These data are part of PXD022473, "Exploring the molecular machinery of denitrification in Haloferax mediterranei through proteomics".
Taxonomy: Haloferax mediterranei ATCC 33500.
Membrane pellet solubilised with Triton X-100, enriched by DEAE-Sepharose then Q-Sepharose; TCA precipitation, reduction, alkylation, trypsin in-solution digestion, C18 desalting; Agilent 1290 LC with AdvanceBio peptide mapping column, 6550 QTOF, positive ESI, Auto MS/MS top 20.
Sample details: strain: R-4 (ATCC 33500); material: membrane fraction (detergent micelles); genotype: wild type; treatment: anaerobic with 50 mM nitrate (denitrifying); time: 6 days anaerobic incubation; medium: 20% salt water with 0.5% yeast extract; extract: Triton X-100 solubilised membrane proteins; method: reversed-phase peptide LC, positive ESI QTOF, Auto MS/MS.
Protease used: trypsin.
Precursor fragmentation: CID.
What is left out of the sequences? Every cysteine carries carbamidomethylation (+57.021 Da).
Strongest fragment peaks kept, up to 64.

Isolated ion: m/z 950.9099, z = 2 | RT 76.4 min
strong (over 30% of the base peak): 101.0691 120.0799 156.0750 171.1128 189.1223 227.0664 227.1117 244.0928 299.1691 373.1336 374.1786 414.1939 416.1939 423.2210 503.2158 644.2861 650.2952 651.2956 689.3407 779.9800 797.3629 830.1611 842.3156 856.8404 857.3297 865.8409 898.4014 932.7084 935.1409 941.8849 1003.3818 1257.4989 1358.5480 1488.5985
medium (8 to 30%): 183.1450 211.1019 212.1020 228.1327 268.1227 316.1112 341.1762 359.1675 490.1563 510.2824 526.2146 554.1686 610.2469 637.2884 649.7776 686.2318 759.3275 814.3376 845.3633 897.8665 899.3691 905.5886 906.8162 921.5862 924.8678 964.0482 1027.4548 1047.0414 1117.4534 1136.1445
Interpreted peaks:
101.0691: Imm-Q
120.0799: Imm-F
156.0750: y1
171.1128: b2
227.1117: y2
228.1327: internal-VQ
244.0928: internal-QD
299.1691: b3
373.1336: internal-QDE
374.1786: y3
414.1939: b4
503.2158: y4
526.2146: b5-NH3
644.2861: b6
650.2952: y5
759.3275: b7
797.3629: y6
856.8404: y14-H2O 2+
857.3297: b8-NH3
865.8409: y14 2+
898.4014: y7
941.8849: prec-H2O 2+
1003.3818: b9
1027.4548: y8
1257.4989: y10
1358.5480: y11
Assignment: AVQDETDDETFFEFAH
Reliability: good, 90%
PTMs: none; Elemental formula: C84H113N19O32; Calculated monoisotopic mass: 1899.7799 Da; Error: +13.3 ppm; Bond coverage: 14 of 15; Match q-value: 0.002; Protein: DsbA family protein (dsbG, I3R405); Neutral mass: 1899.805 Da; Peptide ends: one end was not made by the enzyme; Order not fixed by the main ion series: A1-V2